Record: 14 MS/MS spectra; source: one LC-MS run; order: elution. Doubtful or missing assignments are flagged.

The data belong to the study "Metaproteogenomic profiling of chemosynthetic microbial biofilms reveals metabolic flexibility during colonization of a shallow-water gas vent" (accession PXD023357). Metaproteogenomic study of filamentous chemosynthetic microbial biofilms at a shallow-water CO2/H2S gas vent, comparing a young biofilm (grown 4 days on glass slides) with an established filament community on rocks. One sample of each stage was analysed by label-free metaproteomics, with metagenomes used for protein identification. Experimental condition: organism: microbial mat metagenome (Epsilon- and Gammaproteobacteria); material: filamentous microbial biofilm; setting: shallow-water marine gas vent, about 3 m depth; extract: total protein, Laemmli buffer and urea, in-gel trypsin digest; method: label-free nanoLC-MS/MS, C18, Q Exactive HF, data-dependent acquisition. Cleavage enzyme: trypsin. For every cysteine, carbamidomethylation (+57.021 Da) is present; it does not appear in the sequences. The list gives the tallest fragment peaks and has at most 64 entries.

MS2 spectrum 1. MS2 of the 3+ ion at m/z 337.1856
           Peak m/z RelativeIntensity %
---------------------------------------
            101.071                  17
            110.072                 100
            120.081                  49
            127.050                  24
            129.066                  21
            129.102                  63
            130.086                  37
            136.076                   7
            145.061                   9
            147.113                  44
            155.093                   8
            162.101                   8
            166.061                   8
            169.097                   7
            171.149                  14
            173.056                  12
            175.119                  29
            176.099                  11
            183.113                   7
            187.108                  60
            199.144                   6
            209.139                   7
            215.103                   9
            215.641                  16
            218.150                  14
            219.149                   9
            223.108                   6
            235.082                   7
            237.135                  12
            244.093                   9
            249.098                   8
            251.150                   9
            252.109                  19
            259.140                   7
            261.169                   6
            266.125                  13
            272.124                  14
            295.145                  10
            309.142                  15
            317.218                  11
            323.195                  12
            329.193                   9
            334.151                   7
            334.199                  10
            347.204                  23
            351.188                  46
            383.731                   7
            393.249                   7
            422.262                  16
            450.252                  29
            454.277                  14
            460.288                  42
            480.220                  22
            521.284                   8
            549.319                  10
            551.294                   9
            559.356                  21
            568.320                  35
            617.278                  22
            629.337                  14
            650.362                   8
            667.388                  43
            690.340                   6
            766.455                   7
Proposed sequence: QDVVHAGVGK
Confidence: about even
Other possibilities: none
Assigned peaks: 147.11 is y1 | 568.32 is y6 | 667.39 is y7 | 334.20 is y7^2 | 766.46 is y8 | 383.73 is y8^2 | 244.09 is b2 | 129.10 is y1-H2O | 130.09 is y1-NH3 | 187.11 is y2-NH3 | 551.29 is y6-NH3 | 650.36 is y7-NH3 | 101.07 is a1 | 266.13 is internal HAG | 110.07 is imm(H)

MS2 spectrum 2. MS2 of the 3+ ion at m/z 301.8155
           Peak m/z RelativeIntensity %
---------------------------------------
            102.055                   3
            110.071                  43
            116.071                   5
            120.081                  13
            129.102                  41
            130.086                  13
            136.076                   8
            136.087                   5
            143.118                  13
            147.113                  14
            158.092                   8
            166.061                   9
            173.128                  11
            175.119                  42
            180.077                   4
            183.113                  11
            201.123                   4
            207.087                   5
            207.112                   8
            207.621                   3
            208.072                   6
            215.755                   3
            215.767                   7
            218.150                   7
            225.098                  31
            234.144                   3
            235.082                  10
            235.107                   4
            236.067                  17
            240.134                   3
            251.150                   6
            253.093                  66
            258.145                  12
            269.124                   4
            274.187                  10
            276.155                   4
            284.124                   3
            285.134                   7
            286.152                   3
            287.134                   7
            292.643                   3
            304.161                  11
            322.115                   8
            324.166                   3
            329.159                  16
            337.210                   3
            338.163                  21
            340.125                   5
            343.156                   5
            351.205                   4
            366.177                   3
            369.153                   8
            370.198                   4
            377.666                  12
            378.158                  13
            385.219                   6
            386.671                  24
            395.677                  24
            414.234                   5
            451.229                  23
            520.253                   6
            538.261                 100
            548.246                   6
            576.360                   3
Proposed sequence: LDHSFER
Confidence: almost certain
Other possibilities: none
Assigned peaks: 175.12 is y1 | 304.16 is y2 | 451.23 is y3 | 538.26 is y4 | 338.16 is y5^2 | 395.68 is y6^2 | 366.18 is b3 | 158.09 is y1-NH3 | 286.15 is y2-H2O | 287.13 is y2-NH3 | 520.25 is y4-H2O | 329.16 is y5-H2O^2 | 386.67 is y6-H2O^2 | 201.12 is a2 | 207.09 is internal HS-H2O | 207.11 is internal SF-CO | 225.10 is internal HS | 235.11 is internal SF | 253.09 is internal DH | 322.12 is internal DHS-H2O | 340.13 is internal DHS | 102.06 is imm(E) | 110.07 is imm(H) | 120.08 is imm(F)

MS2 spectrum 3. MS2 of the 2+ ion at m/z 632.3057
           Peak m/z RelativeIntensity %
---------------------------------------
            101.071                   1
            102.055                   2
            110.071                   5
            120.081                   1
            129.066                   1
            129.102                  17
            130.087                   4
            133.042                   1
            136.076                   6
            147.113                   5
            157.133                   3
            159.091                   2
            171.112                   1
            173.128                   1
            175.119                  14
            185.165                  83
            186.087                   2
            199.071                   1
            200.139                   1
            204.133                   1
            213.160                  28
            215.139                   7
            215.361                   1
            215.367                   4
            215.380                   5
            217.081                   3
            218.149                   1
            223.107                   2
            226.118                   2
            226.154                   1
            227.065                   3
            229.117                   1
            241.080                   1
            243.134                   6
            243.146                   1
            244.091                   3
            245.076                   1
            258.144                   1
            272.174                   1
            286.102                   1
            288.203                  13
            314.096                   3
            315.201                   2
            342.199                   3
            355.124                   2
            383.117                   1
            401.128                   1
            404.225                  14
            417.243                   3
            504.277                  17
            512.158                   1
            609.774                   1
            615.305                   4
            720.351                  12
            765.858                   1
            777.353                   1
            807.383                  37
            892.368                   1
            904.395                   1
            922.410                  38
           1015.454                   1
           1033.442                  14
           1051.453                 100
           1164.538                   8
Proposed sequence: VIEDSSESEIR
Confidence: almost certain
Other possibilities: none
Assigned peaks: 175.12 is y1 | 288.20 is y2 | 417.24 is y3 | 504.28 is y4 | 720.35 is y6 | 807.38 is y7 | 922.41 is y8 | 1051.45 is y9 | 1164.54 is y10 | 213.16 is b2 | 342.20 is b3 | 615.31 is y5-H2O | 904.40 is y8-H2O | 1033.44 is y9-H2O | 185.17 is a2 | 199.07 is internal SE-H2O | 215.14 is internal IE-CO | 217.08 is internal SE | 227.07 is internal ED-H2O | 243.13 is internal IE | 245.08 is internal ED | 102.06 is imm(E)

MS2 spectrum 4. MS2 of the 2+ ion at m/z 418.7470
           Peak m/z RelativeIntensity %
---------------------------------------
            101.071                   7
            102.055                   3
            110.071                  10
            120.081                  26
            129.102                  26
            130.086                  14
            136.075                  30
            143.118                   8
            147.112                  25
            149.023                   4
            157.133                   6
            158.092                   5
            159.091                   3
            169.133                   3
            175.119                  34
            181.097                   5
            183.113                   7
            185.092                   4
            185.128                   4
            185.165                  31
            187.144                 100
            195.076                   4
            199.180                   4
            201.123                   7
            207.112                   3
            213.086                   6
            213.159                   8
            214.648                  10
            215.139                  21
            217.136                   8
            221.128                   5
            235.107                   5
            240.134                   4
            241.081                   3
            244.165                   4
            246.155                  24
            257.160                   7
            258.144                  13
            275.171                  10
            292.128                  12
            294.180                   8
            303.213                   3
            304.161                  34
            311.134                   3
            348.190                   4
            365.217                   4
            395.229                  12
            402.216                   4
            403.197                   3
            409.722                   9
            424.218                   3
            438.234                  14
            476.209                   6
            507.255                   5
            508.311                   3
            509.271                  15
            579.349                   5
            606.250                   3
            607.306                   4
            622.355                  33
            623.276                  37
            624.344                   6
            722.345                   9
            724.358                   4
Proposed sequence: no confident match

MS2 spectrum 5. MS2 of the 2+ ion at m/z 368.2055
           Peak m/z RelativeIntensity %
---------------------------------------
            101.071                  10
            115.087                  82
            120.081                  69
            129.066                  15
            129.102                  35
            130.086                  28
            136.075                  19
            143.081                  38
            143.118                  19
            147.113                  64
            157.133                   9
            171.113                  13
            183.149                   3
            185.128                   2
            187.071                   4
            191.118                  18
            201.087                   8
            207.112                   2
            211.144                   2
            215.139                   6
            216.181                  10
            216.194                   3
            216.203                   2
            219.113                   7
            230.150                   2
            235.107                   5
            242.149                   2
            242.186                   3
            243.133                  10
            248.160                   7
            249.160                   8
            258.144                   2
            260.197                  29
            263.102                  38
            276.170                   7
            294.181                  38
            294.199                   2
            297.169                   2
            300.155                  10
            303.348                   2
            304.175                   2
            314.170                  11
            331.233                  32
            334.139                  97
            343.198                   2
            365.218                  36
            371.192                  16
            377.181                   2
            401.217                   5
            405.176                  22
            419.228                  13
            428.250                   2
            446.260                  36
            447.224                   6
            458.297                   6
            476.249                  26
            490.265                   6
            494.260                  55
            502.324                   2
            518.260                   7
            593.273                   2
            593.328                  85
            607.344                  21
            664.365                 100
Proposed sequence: AAVEFAK
Confidence: highly likely
Other possibilities: none
Assigned peaks: 147.11 is y1 | 365.22 is y3 | 494.26 is y4 | 593.33 is y5 | 297.17 is y5^2 | 664.37 is y6 | 143.08 is b2 | 242.15 is b3 | 371.19 is b4 | 518.26 is b5 | 129.10 is y1-H2O | 130.09 is y1-NH3 | 476.25 is y4-H2O | 115.09 is a2 | 343.20 is a4 | 490.27 is a5 | 143.12 is internal AV-CO | 171.11 is internal AV | 191.12 is internal FA-CO | 219.11 is internal FA | 300.16 is internal AVE | 447.22 is internal AVEF | 120.08 is imm(F)

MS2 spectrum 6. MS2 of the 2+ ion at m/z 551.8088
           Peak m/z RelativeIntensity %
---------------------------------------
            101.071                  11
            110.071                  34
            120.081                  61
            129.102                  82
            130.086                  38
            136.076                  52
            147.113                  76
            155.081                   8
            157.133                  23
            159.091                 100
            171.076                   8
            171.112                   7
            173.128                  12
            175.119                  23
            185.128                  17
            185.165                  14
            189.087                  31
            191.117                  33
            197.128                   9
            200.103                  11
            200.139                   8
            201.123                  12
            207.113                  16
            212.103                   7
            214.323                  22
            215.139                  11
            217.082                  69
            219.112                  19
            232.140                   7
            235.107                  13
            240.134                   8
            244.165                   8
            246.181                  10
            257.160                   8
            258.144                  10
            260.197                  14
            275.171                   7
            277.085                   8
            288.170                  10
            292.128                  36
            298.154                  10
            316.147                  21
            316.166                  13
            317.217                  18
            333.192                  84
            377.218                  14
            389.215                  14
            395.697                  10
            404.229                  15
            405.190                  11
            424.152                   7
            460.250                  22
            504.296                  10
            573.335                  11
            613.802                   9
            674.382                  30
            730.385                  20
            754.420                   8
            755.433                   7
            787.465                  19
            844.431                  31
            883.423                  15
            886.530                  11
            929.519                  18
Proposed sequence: SEVITIANQK
Confidence: almost certain
Other possibilities: none
Assigned peaks: 147.11 is y1 | 275.17 is y2 | 389.22 is y3 | 460.25 is y4 | 573.34 is y5 | 674.38 is y6 | 787.47 is y7 | 886.53 is y8 | 217.08 is b2 | 316.15 is b3 | 129.10 is y1-H2O | 130.09 is y1-NH3 | 257.16 is y2-H2O | 258.14 is y2-NH3 | 189.09 is a2 | 101.07 is imm(Q)

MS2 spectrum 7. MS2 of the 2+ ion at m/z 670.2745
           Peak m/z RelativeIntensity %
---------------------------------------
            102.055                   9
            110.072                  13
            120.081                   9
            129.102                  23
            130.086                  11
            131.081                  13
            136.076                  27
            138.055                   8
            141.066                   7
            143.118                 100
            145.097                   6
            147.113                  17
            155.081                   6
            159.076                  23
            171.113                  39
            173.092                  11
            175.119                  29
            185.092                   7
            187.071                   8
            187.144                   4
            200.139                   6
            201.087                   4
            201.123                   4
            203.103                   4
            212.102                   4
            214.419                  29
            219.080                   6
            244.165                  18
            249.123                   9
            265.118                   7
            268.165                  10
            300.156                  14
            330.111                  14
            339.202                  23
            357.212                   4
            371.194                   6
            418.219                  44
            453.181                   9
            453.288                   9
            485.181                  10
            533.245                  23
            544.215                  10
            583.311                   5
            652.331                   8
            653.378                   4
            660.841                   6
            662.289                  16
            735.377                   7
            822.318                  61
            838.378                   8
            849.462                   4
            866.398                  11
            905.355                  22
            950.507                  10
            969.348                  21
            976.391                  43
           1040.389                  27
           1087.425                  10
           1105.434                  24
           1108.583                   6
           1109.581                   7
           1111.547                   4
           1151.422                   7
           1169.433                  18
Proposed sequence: none found

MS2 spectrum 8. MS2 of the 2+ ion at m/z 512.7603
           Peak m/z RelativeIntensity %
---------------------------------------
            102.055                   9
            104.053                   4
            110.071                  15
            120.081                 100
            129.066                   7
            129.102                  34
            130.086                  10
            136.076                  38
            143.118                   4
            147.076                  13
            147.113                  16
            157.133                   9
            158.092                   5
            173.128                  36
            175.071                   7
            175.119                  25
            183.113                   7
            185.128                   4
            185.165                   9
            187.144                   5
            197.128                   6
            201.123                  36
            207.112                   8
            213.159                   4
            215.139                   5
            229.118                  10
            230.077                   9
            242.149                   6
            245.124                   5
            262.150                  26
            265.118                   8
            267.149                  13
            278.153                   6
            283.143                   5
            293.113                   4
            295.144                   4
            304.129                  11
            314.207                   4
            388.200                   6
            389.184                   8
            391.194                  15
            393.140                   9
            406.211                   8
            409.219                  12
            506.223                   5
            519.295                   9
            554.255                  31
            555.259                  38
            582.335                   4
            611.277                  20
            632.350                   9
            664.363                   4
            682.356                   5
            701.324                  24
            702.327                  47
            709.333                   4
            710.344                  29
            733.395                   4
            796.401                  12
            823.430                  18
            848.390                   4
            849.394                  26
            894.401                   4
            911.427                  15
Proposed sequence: IDNYLQMK
Confidence: almost certain
Other possibilities: none
Assigned peaks: 147.11 is y1 | 278.15 is y2 | 406.21 is y3 | 519.30 is y4 | 682.36 is y5 | 796.40 is y6 | 911.43 is y7 | 229.12 is b2 | 506.22 is b4 | 129.10 is y1-H2O | 130.09 is y1-NH3 | 388.20 is y3-H2O | 389.18 is y3-NH3 | 894.40 is y7-NH3 | 201.12 is a2 | 391.19 is internal NYL | 393.14 is internal DNY | 104.05 is imm(M) | 136.08 is imm(Y)

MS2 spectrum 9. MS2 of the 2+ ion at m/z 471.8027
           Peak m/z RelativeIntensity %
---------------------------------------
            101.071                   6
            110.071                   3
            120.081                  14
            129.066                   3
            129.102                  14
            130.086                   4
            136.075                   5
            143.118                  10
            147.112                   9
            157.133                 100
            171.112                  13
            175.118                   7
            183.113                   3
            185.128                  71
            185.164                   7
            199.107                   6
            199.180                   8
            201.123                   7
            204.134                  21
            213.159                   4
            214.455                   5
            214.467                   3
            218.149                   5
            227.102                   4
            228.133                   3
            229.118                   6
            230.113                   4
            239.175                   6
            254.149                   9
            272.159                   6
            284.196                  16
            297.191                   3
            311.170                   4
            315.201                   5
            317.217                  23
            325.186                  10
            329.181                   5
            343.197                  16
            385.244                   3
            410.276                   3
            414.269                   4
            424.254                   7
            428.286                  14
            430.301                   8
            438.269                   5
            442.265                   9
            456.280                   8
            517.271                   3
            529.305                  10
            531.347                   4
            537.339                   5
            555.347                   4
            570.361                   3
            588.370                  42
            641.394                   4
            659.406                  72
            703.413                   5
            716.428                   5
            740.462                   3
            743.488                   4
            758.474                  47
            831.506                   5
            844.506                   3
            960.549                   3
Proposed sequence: ALVAGTLIGK
Confidence: almost certain
Other possibilities: none
Assigned peaks: 147.11 is y1 | 204.13 is y2 | 317.22 is y3 | 430.30 is y4 | 531.35 is y5 | 588.37 is y6 | 659.41 is y7 | 758.47 is y8 | 185.13 is b2 | 284.20 is b3 | 129.10 is y1-H2O | 130.09 is y1-NH3 | 570.36 is y6-H2O | 641.39 is y7-H2O | 740.46 is y8-H2O | 157.13 is a2 | 101.07 is internal AG-CO | 129.07 is internal AG | 143.12 is internal VA-CO | 171.11 is internal VA | 185.16 is internal LV-CO | 213.16 is internal LV | 228.13 is internal VAG | 230.11 is internal AGT | 254.15 is internal GTL-H2O | 272.16 is internal GTL | 329.18 is internal VAGT | 343.20 is internal AGTL | 385.24 is internal GTLI

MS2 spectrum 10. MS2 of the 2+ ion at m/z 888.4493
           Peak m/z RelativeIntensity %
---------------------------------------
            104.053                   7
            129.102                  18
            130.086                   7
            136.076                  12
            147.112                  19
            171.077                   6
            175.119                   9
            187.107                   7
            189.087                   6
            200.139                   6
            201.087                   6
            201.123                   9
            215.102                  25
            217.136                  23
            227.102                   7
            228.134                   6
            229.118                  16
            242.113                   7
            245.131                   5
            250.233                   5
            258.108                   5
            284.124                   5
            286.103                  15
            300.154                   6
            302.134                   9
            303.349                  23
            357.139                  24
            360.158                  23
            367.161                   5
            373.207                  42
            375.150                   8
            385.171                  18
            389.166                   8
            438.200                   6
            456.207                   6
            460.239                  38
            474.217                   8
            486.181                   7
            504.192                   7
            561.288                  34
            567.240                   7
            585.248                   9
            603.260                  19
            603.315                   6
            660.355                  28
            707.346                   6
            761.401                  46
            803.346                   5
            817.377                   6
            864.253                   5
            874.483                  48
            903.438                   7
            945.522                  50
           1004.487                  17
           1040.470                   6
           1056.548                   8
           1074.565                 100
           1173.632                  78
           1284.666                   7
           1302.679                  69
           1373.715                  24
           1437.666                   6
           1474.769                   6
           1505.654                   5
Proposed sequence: no peptide assigned

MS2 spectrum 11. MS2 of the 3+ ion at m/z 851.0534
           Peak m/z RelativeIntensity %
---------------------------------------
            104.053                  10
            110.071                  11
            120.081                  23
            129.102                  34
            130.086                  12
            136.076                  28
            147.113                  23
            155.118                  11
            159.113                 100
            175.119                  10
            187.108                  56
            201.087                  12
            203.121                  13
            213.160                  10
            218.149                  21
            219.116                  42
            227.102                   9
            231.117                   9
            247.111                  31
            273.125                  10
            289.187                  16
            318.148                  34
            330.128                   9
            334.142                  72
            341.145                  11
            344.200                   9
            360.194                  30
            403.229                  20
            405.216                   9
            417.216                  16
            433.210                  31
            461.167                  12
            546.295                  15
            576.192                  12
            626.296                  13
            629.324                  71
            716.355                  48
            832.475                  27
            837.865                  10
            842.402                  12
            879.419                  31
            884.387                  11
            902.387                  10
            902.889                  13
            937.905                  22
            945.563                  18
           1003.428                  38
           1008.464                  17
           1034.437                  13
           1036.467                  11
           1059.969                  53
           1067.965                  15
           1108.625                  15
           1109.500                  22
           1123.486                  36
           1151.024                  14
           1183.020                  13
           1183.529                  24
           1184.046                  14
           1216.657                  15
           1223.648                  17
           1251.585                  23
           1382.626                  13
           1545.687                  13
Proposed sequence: unidentified

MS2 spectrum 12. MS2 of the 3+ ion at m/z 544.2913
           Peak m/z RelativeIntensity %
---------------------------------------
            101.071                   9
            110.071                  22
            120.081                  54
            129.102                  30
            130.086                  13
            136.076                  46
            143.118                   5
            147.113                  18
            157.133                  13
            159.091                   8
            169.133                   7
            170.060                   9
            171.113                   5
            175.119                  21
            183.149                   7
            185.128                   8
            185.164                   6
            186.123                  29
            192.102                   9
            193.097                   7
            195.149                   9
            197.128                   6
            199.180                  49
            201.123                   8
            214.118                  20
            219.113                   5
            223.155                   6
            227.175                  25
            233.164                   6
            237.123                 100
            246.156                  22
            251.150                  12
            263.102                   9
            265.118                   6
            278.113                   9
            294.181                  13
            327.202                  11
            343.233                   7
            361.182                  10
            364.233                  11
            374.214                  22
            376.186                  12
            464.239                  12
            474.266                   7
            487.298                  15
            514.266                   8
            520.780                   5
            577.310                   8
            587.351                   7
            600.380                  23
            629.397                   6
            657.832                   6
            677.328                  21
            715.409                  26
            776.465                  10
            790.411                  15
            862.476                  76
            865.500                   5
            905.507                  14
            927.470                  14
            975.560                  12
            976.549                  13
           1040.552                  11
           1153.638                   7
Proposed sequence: TYNVLLHIYGYFK
Confidence: almost certain
Other possibilities: none
Assigned peaks: 147.11 is y1 | 294.18 is y2 | 514.27 is y4 | 677.33 is y5 | 790.41 is y6 | 927.47 is y7 | 464.24 is y7^2 | 1040.55 is y8 | 520.78 is y8^2 | 1153.64 is y9 | 265.12 is b2 | 129.10 is y1-H2O | 130.09 is y1-NH3 | 237.12 is a2 | 327.20 is internal NVL | 364.23 is internal LLH | 110.07 is imm(H) | 120.08 is imm(F) | 136.08 is imm(Y)

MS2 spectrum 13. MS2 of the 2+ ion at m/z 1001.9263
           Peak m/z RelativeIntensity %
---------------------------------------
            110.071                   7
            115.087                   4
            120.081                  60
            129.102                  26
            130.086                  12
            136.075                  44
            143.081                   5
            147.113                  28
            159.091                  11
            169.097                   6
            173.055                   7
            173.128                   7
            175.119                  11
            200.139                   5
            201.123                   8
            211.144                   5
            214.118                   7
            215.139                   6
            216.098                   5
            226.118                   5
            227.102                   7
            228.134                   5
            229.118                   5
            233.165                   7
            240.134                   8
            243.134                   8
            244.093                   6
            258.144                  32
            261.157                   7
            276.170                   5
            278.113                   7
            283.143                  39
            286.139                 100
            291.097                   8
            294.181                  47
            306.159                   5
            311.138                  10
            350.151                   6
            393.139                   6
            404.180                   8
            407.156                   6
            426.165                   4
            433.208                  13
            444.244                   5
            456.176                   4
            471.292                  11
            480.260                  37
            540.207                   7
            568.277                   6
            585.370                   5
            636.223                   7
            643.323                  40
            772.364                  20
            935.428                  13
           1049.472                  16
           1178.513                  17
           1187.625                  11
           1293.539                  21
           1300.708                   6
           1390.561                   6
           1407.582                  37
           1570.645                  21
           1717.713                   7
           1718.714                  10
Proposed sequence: unassigned

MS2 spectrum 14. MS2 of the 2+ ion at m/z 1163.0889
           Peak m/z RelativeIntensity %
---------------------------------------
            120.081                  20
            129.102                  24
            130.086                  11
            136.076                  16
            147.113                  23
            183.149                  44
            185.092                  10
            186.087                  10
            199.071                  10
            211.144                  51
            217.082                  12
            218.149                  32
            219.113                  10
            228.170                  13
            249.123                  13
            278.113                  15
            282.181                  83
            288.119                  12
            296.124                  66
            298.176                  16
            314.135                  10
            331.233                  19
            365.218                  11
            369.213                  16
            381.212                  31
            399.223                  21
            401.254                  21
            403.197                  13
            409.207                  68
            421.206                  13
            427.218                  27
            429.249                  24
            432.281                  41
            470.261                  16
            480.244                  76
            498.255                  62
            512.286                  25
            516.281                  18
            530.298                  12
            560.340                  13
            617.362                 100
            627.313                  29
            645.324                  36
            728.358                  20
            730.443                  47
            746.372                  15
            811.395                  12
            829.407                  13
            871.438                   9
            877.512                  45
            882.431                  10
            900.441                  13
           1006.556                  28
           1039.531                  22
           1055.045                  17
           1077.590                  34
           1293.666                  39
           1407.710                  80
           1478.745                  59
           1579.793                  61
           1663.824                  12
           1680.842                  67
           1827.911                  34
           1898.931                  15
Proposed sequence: unknown